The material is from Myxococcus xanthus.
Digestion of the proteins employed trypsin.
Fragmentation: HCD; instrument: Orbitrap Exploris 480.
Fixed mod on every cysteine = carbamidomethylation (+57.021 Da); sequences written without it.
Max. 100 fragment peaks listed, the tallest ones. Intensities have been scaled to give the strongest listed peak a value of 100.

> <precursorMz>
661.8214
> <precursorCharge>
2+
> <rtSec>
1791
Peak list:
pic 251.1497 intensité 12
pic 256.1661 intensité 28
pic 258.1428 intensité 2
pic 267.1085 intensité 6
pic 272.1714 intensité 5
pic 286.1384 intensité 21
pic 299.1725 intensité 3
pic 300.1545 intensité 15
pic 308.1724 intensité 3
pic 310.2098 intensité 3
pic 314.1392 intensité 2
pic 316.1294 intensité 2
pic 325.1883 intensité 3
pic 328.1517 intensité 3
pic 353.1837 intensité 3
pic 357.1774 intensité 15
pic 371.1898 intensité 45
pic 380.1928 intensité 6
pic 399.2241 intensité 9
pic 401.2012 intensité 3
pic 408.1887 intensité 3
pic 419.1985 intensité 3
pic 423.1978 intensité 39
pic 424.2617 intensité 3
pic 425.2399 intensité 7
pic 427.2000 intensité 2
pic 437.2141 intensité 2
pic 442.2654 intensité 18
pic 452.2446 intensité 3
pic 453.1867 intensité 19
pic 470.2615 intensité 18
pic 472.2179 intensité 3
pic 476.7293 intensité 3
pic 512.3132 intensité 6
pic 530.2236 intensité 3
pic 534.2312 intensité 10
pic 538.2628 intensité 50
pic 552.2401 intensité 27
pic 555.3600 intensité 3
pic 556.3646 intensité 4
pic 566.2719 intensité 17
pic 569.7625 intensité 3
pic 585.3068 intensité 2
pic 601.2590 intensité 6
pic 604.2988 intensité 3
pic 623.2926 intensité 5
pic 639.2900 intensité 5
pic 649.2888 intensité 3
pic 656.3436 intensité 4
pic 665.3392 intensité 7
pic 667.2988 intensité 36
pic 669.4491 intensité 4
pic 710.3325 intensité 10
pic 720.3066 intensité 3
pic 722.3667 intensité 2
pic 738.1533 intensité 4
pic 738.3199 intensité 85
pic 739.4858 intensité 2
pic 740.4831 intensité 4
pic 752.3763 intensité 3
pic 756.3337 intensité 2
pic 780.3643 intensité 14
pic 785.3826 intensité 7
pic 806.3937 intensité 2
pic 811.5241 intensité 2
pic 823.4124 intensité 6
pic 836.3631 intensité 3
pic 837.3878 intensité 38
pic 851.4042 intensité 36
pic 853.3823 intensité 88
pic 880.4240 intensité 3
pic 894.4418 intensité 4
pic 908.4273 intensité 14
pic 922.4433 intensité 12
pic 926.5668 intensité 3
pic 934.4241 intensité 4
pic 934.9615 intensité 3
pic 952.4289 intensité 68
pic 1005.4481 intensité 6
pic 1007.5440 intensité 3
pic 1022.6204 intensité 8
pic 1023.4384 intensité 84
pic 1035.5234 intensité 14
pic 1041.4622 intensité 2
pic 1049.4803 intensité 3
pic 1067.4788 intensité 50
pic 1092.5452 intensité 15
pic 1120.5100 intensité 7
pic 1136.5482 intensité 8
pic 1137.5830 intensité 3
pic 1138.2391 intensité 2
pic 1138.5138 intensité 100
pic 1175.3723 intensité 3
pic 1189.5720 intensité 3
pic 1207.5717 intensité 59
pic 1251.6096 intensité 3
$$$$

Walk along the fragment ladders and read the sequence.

The precursor's neutral mass is 1321.628 Da, given m/z 661.8214 and charge 2+.

y series, C-terminal end first, starting from the mass of water plus a proton (19.018):
y? 401.2012: +382.1834 = a gap, left open
y? 538.2628: +137.0616 = H
y? 667.2988: +129.0360 = E
y? 853.3823: +186.0835 = W
y? 1067.4788: +214.0965 = perhaps D + V (order unknown)
y? 1138.5138: +71.0350 = A
y? 1251.6096: +113.0958 = L/I
Intact peptide (MH+) less the final y ion: 71.03 = A

The b series goes from the N-terminus, and its starting value is a proton (1.007):
b? 256.1661: +255.1588 = perhaps R + V (order unknown)
b? 371.1898: +115.0237 = D
b? 470.2615: +99.0717 = V
b? 656.3436: +186.0821 = W
b? 785.3826: +129.0390 = E
b? 922.4433: +137.0607 = H
b? 1035.5234: +113.0801 = L/I
b? 1092.5452: +57.0218 = G
b? 1207.5717: +115.0265 = D
Last b ion to whole peptide (MH+, less water): 97.05 = P

The peptide assignment is ALADVWEHLGDP, for which the calculated mass is 1321.630 Da. The mass differences alone cannot distinguish L from I.

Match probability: 99%
Interpreted peaks: 1138.51 y(10); 853.38 y(7); 1207.57 b(11); 1067.48 y(9); 538.26 y(5); 371.19 b(4); 423.20 int(HLGD); 667.30 y(6); 256.17 b(3); 286.14 int(ADV); 453.19 int(WEH); 442.27 a(5); 470.26 b(5); 566.27 int(WEHL); 1092.55 b(10); 300.15 int(LAD); 1035.52 b(9); 251.15 int(HL); 922.44 b(8); 399.22 int(LADV); 1120.51 y(10)-H2O; 785.38 b(7); 380.19 int(EHL); 267.11 int(EH); 656.34 b(6); 894.44 a(8); 649.29 y(6)-H2O; 530.22 int(DVWE); 1189.57 b(11)-H2O; 1049.48 y(9)-H2O; 308.17 int(HLG); 472.22 int(ADVW); 353.18 b(4)-H2O; 401.20 y(4); 476.73 y(8)++; 1251.61 y(11); 452.24 b(5)-H2O; 569.76 y(10)++; 604.30 b(11)++; 437.21 int(EHLG); 316.13 int(WE); 427.20 y(7)++